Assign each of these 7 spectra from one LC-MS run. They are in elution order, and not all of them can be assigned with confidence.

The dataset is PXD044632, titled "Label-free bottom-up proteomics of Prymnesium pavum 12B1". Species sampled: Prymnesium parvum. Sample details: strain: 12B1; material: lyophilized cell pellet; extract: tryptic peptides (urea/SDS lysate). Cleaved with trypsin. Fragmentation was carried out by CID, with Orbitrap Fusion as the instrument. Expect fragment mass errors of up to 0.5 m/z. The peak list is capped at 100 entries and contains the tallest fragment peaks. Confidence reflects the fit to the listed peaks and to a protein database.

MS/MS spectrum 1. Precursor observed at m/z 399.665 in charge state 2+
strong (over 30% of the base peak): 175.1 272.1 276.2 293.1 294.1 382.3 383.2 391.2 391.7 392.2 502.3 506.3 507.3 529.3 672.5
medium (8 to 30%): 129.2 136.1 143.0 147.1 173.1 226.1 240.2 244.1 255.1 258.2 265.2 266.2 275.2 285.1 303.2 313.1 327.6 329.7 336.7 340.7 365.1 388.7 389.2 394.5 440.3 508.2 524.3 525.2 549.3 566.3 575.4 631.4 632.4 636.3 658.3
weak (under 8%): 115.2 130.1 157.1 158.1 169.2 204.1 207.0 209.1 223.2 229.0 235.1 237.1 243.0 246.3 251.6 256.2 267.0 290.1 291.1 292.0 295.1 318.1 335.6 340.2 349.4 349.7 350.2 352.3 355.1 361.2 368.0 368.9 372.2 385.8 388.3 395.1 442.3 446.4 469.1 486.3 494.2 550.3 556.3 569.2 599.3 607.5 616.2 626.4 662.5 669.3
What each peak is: none made
Likeliest peptide: not identified

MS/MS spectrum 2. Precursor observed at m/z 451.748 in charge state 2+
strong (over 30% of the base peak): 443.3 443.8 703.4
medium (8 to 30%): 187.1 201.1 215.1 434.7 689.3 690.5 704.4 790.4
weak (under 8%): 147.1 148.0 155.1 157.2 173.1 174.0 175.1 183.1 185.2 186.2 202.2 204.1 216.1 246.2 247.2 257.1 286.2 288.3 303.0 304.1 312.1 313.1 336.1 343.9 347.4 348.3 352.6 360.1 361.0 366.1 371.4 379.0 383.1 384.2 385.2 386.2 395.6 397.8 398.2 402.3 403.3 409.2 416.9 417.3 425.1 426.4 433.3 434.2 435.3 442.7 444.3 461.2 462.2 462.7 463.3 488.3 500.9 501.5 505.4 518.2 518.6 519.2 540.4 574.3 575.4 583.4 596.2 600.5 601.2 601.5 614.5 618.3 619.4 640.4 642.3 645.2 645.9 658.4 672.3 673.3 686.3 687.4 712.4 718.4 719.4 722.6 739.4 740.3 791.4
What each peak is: none made
Likeliest peptide: none found

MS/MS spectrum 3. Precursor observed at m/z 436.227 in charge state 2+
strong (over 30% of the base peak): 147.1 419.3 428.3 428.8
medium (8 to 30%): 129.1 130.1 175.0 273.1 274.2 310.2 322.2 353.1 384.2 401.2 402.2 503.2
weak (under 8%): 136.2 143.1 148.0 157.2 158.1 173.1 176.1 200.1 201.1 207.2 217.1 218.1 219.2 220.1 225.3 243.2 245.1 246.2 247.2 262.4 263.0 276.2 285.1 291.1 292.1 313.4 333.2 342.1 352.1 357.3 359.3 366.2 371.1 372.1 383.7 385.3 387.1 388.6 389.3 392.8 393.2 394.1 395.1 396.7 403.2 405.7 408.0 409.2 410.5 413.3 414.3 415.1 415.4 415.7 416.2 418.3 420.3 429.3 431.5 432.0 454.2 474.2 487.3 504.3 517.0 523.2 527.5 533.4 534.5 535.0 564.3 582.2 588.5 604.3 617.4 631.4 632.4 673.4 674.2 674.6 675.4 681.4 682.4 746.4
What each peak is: none made
Likeliest peptide: no reliable match

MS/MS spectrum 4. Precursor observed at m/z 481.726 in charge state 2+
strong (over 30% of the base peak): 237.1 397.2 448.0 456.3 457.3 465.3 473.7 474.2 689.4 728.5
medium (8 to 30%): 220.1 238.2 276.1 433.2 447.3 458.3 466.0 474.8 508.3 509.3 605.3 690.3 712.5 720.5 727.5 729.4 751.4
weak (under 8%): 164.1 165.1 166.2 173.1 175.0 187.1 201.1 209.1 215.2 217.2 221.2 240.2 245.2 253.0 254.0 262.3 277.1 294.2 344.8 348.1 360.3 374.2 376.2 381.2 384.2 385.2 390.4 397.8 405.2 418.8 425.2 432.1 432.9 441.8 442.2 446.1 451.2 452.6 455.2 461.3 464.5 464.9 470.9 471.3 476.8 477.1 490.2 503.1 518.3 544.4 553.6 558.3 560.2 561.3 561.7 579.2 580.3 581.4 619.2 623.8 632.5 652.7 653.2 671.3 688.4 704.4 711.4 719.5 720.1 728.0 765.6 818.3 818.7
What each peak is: none made
Likeliest peptide: no peptide assigned

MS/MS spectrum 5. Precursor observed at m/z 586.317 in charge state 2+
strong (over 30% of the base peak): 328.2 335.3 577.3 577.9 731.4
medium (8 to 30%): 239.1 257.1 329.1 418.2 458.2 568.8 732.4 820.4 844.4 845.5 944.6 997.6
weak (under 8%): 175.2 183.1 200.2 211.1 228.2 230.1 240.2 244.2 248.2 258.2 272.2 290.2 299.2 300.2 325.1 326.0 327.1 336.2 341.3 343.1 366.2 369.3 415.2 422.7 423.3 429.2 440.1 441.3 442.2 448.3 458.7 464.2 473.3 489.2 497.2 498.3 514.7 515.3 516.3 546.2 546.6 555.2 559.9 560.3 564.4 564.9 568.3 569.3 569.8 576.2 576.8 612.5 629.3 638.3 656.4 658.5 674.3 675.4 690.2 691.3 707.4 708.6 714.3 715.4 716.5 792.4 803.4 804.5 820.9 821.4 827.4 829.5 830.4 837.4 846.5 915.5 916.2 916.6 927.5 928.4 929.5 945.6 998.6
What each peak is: 248.2 y2 | 335.3 y3 | 448.3 y4 | 658.5 y6 | 715.4 y7 | 829.5 y8 | 944.6 y9 | 228.2 b2 | 343.1 b3 | 837.4 b8 | 211.1 b2-NH3 | 497.2 b5-NH3 | 707.4 b7-NH3 | 820.4 b8-NH3 | 997.6 a10 | 577.3 p-H2O++ | 830.4 y8 M+1 | 945.6 y9 M+1
Likeliest peptide: QVDNGPLISTK
Assignment confidence: 0.85
PTMs: none
Formula: C50H86N14O18

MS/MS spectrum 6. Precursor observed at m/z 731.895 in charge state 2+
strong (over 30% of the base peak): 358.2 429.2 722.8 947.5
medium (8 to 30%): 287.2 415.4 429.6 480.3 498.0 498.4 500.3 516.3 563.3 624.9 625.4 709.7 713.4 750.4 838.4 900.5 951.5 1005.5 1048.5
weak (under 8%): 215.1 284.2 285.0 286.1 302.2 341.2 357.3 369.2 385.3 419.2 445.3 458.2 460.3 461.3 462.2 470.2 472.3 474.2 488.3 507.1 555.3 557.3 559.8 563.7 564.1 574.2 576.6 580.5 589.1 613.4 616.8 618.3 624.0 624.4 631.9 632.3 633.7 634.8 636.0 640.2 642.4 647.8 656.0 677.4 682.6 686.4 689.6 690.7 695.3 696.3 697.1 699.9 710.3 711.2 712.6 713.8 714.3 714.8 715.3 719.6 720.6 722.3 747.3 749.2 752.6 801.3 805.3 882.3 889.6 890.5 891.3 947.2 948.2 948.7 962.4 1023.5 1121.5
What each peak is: 369.2 y3 | 563.3 y5 | 947.5 y9 | 1048.5 y10 | 302.2 b3 | 415.4 b4 | 516.3 b5 | 613.4 b6 | 900.5 b9 | 284.2 b3-H2O | 498.4 b5-H2O | 488.3 a5 | 722.8 p-H2O++
Likeliest peptide: STLLTPADTPPPPR
Assignment confidence: 0.70

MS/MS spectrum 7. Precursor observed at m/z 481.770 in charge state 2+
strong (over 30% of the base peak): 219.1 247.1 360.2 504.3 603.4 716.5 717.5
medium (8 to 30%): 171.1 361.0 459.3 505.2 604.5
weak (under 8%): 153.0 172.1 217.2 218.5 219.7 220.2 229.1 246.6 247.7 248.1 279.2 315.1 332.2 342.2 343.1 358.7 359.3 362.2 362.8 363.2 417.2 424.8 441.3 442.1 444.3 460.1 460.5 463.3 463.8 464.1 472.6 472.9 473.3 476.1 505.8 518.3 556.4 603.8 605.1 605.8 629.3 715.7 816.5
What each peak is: 504.3 y4 | 603.4 y5 | 716.5 y6 | 358.7 y6++ | 247.1 b2 | 360.2 b3 | 459.3 b4 | 816.5 b7 | 229.1 b2-H2O | 342.2 b3-H2O | 441.3 b4-H2O | 219.1 a2 | 472.9 p-H2O++ | 361.0 b3 M+1 | 460.1 b4 M+1 | 505.2 y4 M+1 | 717.5 y6 M+1
Likeliest peptide: DMIVPFLK
Assignment confidence: 0.85
PTMs: none
Formula: C46H75N9O11S